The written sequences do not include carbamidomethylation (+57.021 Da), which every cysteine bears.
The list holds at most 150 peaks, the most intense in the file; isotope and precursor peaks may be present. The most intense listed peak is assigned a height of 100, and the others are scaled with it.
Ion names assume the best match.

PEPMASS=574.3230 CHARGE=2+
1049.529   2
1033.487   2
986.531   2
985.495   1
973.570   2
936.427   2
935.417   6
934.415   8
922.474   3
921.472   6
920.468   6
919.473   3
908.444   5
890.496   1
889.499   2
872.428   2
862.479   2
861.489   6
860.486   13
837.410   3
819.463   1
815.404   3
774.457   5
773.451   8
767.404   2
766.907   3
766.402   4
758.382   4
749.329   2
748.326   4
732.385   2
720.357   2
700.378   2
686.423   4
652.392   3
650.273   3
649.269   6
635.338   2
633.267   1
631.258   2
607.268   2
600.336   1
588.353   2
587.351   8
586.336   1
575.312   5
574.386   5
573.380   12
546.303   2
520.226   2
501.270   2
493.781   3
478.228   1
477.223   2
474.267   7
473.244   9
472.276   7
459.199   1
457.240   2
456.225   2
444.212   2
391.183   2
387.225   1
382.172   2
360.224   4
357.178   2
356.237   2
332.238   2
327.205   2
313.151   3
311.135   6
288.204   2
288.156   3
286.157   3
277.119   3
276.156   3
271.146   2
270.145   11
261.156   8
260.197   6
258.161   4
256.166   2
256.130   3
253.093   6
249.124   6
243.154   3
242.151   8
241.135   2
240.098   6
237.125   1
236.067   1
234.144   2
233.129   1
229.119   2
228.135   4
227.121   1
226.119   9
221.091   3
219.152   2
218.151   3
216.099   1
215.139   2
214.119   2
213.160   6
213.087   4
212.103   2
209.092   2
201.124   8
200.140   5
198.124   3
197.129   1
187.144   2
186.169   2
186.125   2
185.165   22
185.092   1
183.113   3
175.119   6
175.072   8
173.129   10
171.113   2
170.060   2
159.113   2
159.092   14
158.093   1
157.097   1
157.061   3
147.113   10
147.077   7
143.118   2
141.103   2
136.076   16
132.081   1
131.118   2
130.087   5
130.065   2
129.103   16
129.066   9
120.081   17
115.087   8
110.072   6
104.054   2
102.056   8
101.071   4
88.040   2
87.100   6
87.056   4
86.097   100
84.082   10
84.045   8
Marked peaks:
- imm. K-NH3, 84.08
- imm. L/I, 86.10
- imm. N, 87.06
- imm. L/I iso1, 87.10
- y1-H2O, 129.10
- y1-NH3, 130.09
- a2, 147.08
- y1, 147.11
- b2-H2O, 157.06
- b2, 175.07
- y2, 261.16
- b3-H2O, 270.15
- b3-H2O iso1, 271.15
- b3, 288.16
- internal VIN, 327.21
- b4-H2O, 357.18
- y3, 360.22
- internal LSSV, 387.23
- b5-H2O, 444.21
- y4-NH3, 457.24
- y4, 474.27
- y5, 587.35
- y5 iso1, 588.35
- y6, 686.42
- y7, 773.45
- y7 iso1, 774.46
- y8, 860.49
- y8 iso1, 861.49
- y9, 973.57
Assignment: SSLSSVINVNK - 0.99
Modified residues: none; Formula: C48H86N14O18; Calculated monoisotopic mass: 1146.6245 Da; Bond coverage: 9 of 10; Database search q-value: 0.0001; Observed mass: 1146.631 Da; Stretches of unproven order: none

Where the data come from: Cleavage enzyme: trypsin. These are HCD spectra.